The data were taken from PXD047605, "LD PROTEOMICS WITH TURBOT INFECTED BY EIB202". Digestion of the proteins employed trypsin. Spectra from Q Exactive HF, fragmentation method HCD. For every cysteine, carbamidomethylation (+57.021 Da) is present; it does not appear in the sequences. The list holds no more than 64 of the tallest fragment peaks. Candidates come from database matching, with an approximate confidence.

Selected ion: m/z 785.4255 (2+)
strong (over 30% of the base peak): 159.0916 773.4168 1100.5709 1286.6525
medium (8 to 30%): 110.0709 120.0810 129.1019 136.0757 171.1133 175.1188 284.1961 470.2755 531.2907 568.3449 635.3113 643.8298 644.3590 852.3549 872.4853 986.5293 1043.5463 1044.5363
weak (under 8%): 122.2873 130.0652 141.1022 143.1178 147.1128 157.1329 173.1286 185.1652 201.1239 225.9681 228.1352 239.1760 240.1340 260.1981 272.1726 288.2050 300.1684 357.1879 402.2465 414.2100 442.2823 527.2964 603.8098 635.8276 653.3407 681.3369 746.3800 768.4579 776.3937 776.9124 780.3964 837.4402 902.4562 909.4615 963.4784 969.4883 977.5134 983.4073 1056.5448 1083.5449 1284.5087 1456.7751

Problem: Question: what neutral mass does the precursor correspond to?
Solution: 1568.836 Da, calculated as (m/z − 1.00728) × 2.

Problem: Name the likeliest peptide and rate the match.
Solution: IGIWGGNVELENLR
Estimated probability: 99%
Not ruled out: nothing close

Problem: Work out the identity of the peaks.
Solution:
ion	m/z
a2	143.1178
W immonium	159.0916
b2	171.1133
y1	175.1188
int. NL	228.1352
b3	284.1961
y2	288.2050
y3	402.2465
a4	442.2823
b4	470.2755
b5	527.2964
y4	531.2907
y11-NH3++	635.3113
y11++	643.8298
b7-NH3	681.3369
y6	773.4168
prec-NH3++	776.9124
y7	872.4853
y8	986.5293
y9	1043.5463
y10-NH3	1083.5449
y10	1100.5709
y11	1286.6525

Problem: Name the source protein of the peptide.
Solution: Putative vacuolar protein sorting-associated protein 13C isoform 2 (SMAX5B_007987, A0A2U9BB69), residues 29 to 42.

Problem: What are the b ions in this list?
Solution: b2, b3, b4 and b5.

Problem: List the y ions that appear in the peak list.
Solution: y1, y2, y3, y4, y6, y7, y8, y9, y10 and y11.

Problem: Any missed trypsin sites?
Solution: No, none.